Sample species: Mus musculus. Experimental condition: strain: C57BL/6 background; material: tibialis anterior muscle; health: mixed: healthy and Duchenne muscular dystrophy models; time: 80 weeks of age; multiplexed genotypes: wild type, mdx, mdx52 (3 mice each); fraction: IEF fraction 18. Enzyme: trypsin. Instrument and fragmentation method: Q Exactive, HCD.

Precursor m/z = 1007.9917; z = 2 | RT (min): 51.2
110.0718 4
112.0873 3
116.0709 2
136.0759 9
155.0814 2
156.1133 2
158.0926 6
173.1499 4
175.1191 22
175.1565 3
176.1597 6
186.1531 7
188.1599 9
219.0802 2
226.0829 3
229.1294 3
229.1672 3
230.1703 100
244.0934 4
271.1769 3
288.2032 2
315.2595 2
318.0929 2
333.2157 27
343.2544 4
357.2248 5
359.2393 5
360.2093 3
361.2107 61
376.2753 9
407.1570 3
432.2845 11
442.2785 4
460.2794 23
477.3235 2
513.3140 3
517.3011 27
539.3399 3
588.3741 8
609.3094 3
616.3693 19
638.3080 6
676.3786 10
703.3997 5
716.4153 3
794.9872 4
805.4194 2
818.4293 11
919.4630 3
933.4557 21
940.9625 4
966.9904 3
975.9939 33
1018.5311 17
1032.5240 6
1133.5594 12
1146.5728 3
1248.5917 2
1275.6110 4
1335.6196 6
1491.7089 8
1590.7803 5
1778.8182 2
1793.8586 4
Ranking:
  (tmt)-MVGVSDDVNEYAM(ox)ALR, probability 0.99
Modified residues: a TMT 6/10/11-plex tag on the N-terminus and oxidation on M13
Monoisotopic mass: 2013.9703 Da
Organism: Mus musculus
Fragment assignments: 230.1703 [intact tag], 361.2107 [b1+], 975.9939 [p-CH4SO++], 333.2157 [a1+], 517.3011 [b3+], 460.2794 [b2+], 175.1191 [y1+], 933.4557 [b7+], 616.3693 [b4+], 1018.5311 [y9-CH4SO+], 1133.5594 [y10-CH4SO+], 818.4293 [b6+], 432.2845 [a2+], 676.3786 [y6-CH4SO+], 136.0759 [Y immonium], 1491.7089 [b12-H2O+], 588.3741 [a4+], 1335.6196 [y12-CH4SO+], 158.0926 [y1-NH3+], 1032.5240 [b8+], 1590.7803 [y15-CH4SO+], 359.2393 [y3+], 703.3997 [b5+], 1275.6110 [b10+], 244.0934 [internal-NE], 442.2785 [y4-CH4SO+], 513.3140 [y5-CH4SO+], 1146.5728 [b9+], 271.1769 [y2-NH3+], 226.0829 [internal-NE-H2O], 919.4630 [y8-CH4SO+], 407.1570 [internal-NEY], 112.0873 [R-NH3 immonium], 1248.5917 [y11-CH4SO+], 318.0929 [internal-SDD], 805.4194 [y7-CH4SO+], 288.2032 [y2+], 219.0802 [internal-AM(ox)]